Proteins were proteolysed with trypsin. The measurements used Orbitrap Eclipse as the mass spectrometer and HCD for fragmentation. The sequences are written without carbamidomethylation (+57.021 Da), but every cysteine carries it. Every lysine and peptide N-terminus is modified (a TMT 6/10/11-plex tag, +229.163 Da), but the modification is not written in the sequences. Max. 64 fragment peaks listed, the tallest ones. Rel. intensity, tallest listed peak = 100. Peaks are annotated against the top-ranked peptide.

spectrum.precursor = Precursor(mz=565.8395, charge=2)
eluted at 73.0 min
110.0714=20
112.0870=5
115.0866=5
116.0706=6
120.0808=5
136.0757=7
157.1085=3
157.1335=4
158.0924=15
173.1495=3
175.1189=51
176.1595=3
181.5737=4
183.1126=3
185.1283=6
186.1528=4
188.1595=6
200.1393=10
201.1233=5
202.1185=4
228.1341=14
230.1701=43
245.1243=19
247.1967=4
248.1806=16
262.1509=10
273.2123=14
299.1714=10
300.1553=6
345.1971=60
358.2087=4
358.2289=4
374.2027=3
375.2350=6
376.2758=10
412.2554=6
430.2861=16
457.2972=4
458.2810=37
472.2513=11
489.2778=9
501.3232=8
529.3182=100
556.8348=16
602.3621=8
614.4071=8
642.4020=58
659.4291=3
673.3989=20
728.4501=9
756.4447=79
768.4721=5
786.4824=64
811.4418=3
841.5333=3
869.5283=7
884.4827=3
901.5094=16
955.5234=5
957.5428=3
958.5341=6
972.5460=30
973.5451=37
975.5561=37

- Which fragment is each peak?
  y1+ 175.1189
y2+ 262.1509
y3+ 375.2350
y4+ 489.2778
y5+ 602.3621
y6+ 673.3989
y7+ 786.4824
b1+ 345.1971
b2+ 458.2810
b3+ 529.3182
b4+ 642.4020
b5+ 756.4447
b6+ 869.5283
y1-H2O+ 157.1085
y1-NH3+ 158.0924
y2-NH3+ 245.1243
y3-NH3+ 358.2087
y4-NH3+ 472.2513
y7-H2O+ 768.4721
a2+ 430.2861
a3+ 501.3232
a4+ 614.4071
a5+ 728.4501
a6+ 841.5333
precursor-H2O++ 556.8348
internal IA-CO 157.1335
internal IS-H2O 183.1126
internal IA 185.1283
internal IN-CO 200.1393
internal IS 201.1233
internal IN 228.1341
internal AIN 299.1714
internal IAIN 412.2554
imm. R-NH3 112.0870
cleaved tag 230.1701

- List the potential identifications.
  DIAINISR [0.99]

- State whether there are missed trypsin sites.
  Zero.